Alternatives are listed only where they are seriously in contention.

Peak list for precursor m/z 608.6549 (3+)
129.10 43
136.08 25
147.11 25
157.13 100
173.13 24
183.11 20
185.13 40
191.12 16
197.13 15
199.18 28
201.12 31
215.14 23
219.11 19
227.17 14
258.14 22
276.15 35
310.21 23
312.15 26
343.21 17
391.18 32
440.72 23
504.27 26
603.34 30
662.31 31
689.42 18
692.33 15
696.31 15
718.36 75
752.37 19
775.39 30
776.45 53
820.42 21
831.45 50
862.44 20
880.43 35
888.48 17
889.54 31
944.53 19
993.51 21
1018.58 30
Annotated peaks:
| m/z | ion |
|---|---|
| 147.11 | y1 |
| 276.15 | y2 |
| 391.18 | y3 |
| 504.27 | y4 |
| 603.34 | y5 |
| 718.36 | y6 |
| 831.45 | y7 |
| 944.53 | y8 |
| 820.42 | y14^2+ |
| 185.13 | b2 |
| 752.37 | b7 |
| 880.43 | b8 |
| 440.72 | b8^2+ |
| 993.51 | b9 |
| 129.10 | y1-H2O |
| 258.14 | y2-H2O |
| 157.13 | a2 |
| 173.13 | int. LS-CO |
| 183.11 | int. LS-H2O |
| 199.18 | int. LI-CO |
| 201.12 | int. LS |
| 227.17 | int. LI |
Ranked matches:
* ALSTHNQQLIDVIDEK (confidence 99%)
Mods: none
Calculated monoisotopic mass: 1822.9425 Da
Error: +0.2 ppm
Bonds covered: 10 of 15
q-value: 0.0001
Organism: Giardia intestinalis
Order not fixed by the main ion series: A1-L2, S3-Q7

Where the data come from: Material from Giardia lamblia ATCC 50803 was analysed. The sample: material: trophozoite cells; medium: TYI-S-33; strain: WB-C6; genotype: parental, metronidazole sensitive. The digest was prepared with trypsin. MS/MS on Q Exactive Plus, fragmentation by HCD.